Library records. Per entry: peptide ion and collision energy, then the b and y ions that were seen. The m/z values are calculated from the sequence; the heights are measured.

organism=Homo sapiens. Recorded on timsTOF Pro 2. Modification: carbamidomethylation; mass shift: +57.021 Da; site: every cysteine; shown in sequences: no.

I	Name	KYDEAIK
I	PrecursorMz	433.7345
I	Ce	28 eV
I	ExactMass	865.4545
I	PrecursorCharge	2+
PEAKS
pk 260.1969 51 "y2"
pk 331.2340 32 "y3"
pk 407.1925 26 "b3"
pk 460.2766 36 "y4"
pk 536.2351 6 "b4"
pk 575.3035 80 "y5"
pk 607.2722 34 "b5"
pk 720.3563 50 "b6"
pk 738.3668 100 "y6"
$$$$

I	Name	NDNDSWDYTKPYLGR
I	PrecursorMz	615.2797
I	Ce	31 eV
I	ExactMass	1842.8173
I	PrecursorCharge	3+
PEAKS
pk 230.0771 12 "b2"
pk 232.1404 15 "y2"
pk 303.1739 21 "y5^2"
pk 345.2245 15 "y3"
pk 367.2214 10 "y6^2"
pk 417.7452 24 "y7^2"
pk 459.1470 13 "b4"
pk 499.2769 17 "y8^2"
pk 508.2878 13 "y4"
pk 546.1790 12 "b5"
pk 556.7904 46 "y9^2"
pk 605.3406 100 "y5"
pk 649.8300 27 "y10^2"
pk 693.3461 20 "y11^2"
pk 733.4355 41 "y6"
pk 750.8595 34 "y12^2"
pk 807.8810 43 "y13^2"
pk 834.4832 18 "y7"
pk 847.2853 10 "b7"
pk 865.3945 28 "y14^2"
pk 997.5466 32 "y8"
pk 1010.3486 11 "b8"
pk 1112.5735 6 "y9"
pk 1298.6528 18 "y10"
$$$$

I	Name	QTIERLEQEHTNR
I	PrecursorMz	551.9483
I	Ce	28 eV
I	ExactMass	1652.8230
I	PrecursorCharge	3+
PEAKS
pk 289.1619 54 "y2"
pk 390.2096 79 "y3"
pk 457.2097 100 "y7^2"
pk 472.2402 67 "b4"
pk 527.2685 78 "y4"
pk 591.8024 78 "y9^2"
pk 656.3110 73 "y5"
pk 656.3237 79 "y10^2"
pk 712.8657 66 "y11^2"
pk 740.3630 77 "b12^2"
pk 763.3895 43 "y12^2"
pk 784.3696 47 "y6"
pk 870.4680 44 "b7"
pk 913.4122 41 "y7"
pk 1127.5691 32 "b9"
$$$$

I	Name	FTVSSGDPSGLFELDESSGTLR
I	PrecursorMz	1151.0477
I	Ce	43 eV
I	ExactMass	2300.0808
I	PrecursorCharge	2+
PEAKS
pk 579.2773 79 "b6"
pk 620.3362 61 "y6"
pk 694.3043 92 "b7"
pk 749.3788 100 "y7"
pk 864.4058 53 "y8"
pk 878.3890 58 "b9"
pk 977.4898 48 "y9"
pk 1048.4945 71 "b11"
pk 1510.7384 35 "y14"
$$$$

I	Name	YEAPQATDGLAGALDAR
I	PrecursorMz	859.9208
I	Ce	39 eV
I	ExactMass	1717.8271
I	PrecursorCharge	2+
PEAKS
pk 246.1561 95 "y2"
pk 293.1132 87 "b2"
pk 364.1503 34 "b3"
pk 461.2031 71 "b4"
pk 474.2671 100 "y4"
pk 545.3042 97 "y5"
pk 602.3256 76 "y6"
pk 660.2988 52 "b6"
pk 673.3628 26 "y7"
pk 761.3464 53 "b7"
pk 786.4468 40 "y8"
pk 843.4683 55 "y9"
pk 876.3734 86 "b8"
pk 933.3948 58 "b9"
pk 958.4952 37 "y10"
pk 1046.4789 74 "b10"
pk 1059.5430 69 "y11"
pk 1130.5801 24 "y12"
pk 1245.5746 22 "b13"
pk 1258.6385 41 "y13"
pk 1544.7228 12 "b16"
$$$$

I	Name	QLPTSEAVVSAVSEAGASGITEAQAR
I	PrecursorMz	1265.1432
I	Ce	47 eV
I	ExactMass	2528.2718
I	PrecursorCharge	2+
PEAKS
pk 374.2146 78 "y3"
pk 445.2518 41 "y4"
pk 574.2944 100 "y5"
pk 656.3250 56 "b6"
pk 675.3420 35 "y6"
pk 826.4305 16 "b8"
pk 845.4476 65 "y8"
pk 925.4989 75 "b9"
pk 932.4796 72 "y9"
pk 1003.5167 18 "y10"
pk 1012.5309 82 "b10"
pk 1060.5382 41 "y11"
pk 1083.5681 15 "b11"
pk 1182.6365 56 "b12"
pk 1347.6499 72 "y14"
pk 1684.8389 40 "b18"
$$$$